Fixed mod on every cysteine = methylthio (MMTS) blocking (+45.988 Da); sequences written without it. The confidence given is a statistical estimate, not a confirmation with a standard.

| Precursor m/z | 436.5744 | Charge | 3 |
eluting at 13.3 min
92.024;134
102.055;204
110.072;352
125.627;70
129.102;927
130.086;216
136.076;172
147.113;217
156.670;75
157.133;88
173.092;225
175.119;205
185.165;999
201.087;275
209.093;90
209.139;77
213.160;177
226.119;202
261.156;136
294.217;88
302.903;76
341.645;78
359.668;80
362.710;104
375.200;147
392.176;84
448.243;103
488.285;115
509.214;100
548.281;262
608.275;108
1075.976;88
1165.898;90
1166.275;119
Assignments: 147.11 y1 +K | 261.16 y2 +N | 375.20 y3 +N | 488.29 y4 +I | 362.71 y6 2+ +HV | 448.24 y8 2+ +GN | 548.28 y10 2+ +AE | 213.16 b2 +VI | 129.10 y1-H2O | 130.09 y1-NH3 | 185.17 a2 | 173.09 int AE-CO | 201.09 int AE | 102.06 imm. E | 110.07 imm. H
Best hit: VIAEGNHVINNK (prob. 0.99)
Chemical formula: C56H94N18O18
Error: +1.5 ppm
Share of listed intensity explained: 69%
Protein: RNA-binding protein squid isoform X1 (LOC103507559, A0A1S3CY67)
Order taken from the database: V1-I2, A3-E4, G5-N6, H7-V8

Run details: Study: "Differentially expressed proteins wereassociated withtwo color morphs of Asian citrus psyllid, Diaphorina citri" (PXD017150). Species of origin: Diaphorina citri. Proteolysis: trypsin. The instrument was Q Exactive.